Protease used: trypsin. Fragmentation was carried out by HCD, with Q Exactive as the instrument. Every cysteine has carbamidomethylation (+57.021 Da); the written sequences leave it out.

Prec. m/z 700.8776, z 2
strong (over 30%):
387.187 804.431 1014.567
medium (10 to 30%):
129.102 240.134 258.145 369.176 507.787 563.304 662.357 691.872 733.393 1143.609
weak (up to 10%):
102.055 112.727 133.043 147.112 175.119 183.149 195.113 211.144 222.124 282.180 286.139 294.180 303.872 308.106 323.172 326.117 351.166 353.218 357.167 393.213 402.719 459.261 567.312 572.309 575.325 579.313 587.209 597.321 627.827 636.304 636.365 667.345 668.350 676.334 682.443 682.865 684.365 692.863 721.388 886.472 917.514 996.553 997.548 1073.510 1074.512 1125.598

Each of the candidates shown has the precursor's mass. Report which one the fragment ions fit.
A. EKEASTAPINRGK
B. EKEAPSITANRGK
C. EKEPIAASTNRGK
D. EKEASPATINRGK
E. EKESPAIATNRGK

Select C (EKEPIAASTNRGK). Matched b and y ions: 9 for A, 9 for B, 16 for C, 9 for D and 10 for E.

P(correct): 0.99
Peaks accounted for: 102.055: a1, 129.102: y1-H2O, 147.112: y1, 183.149: PI-CO internal, 211.144: PI internal, 240.134: b2-H2O, 258.145: b2, 282.180: PIA internal, 323.172: y6-NH3²⁺, 353.218: PIAA internal, 369.176: b3-H2O, 387.187: b3, 402.719: y8²⁺, 459.261: y9²⁺, 507.787: y10²⁺, 563.304: y11-H2O²⁺, 572.309: y11²⁺, 575.325: y5, 579.313: b5-H2O, 597.321: b5, 627.827: b12²⁺, 662.357: y6, 691.872: parent-H2O²⁺, 721.388: b7-H2O, 733.393: y7, 804.431: y8, 917.514: y9, 996.553: y10-H2O, 997.548: y10-NH3, 1014.567: y10, 1125.598: y11-H2O, 1143.609: y11